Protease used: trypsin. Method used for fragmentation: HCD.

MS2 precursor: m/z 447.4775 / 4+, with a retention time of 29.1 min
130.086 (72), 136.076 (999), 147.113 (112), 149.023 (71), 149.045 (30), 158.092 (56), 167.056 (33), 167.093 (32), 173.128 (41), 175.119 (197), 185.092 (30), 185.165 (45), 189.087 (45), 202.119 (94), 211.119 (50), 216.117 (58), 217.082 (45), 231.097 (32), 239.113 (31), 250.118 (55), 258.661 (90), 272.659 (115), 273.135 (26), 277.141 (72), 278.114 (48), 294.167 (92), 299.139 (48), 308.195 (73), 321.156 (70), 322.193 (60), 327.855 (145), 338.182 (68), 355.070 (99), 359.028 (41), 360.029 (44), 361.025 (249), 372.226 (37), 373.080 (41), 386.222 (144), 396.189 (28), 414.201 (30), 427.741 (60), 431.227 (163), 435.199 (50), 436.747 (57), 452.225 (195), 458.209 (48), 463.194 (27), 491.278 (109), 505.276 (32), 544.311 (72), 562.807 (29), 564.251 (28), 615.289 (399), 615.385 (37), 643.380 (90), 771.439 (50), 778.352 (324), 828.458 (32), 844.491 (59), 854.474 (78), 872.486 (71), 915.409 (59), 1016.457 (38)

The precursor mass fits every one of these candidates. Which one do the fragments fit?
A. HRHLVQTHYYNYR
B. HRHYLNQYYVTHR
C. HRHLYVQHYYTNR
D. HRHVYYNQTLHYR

The answer is HRHLVQTHYYNYR, option A.

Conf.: 0.99
Ion assignments: Y immonium at 136.08; y1-NH3+ at 158.09; y1+ at 175.12; TH-CO internal at 211.12; b3++ at 216.12; TH internal at 239.11; YN-CO internal at 250.12; b4++ at 272.66; b2-NH3+ at 277.14; YN internal at 278.11; b2+ at 294.17; y2-NH3+ at 321.16; b5++ at 322.19; y2+ at 338.18; b6++ at 386.22; b3-NH3+ at 414.20; b7-H2O++ at 427.74; b3+ at 431.23; y3-NH3+ at 435.20; b7++ at 436.75; y3+ at 452.23; y6++ at 458.21; b8++ at 505.28; b4+ at 544.31; y8-NH3++ at 564.25; y4+ at 615.29; a5+ at 615.39; b5+ at 643.38; b6+ at 771.44; y5+ at 778.35; a7+ at 844.49; b7-H2O+ at 854.47; b7+ at 872.49; y6+ at 915.41; y7+ at 1016.46